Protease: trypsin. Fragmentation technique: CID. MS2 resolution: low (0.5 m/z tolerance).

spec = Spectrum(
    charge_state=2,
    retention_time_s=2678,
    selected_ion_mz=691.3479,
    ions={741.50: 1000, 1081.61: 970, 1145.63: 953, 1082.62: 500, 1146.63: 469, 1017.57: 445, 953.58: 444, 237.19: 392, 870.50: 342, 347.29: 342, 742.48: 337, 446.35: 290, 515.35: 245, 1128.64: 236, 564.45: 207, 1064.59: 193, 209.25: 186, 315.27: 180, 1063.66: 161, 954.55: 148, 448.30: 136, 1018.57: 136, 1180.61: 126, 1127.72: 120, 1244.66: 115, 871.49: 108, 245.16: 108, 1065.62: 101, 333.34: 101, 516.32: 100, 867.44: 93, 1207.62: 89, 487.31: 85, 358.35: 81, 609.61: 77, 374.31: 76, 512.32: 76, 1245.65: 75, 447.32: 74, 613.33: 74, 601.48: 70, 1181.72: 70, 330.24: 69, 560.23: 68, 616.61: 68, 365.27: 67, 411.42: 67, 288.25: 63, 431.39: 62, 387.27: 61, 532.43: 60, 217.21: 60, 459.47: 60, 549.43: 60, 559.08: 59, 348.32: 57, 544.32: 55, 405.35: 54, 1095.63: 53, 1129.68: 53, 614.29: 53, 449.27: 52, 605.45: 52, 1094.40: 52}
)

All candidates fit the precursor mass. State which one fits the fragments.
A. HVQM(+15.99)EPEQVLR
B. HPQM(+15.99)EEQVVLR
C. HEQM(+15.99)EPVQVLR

(A)
Compare the matched b and y ions: 14 for A, 7 for B and 8 for C.

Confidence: very strong
Fragment matches: 209.25 a(2); 237.19 b(2); 288.25 y(2); 347.29 b(3)-H2O; 365.27 b(3); 387.27 y(3); 512.32 b(4); 515.35 y(4); 516.32 y(4)+i; 564.45 y(9)-H2O^2; 613.33 a(5); 741.50 y(6); 742.48 y(6)+i; 867.44 b(7); 870.50 y(7); 871.49 y(7)+i; 1017.57 y(8); 1018.57 y(8)+i; 1094.40 b(9); 1128.64 y(9)-NH3; 1129.68 y(9)-NH3+i; 1145.63 y(9); 1146.63 y(9)+i; 1207.62 b(10); 1244.66 y(10); 1245.65 y(10)+i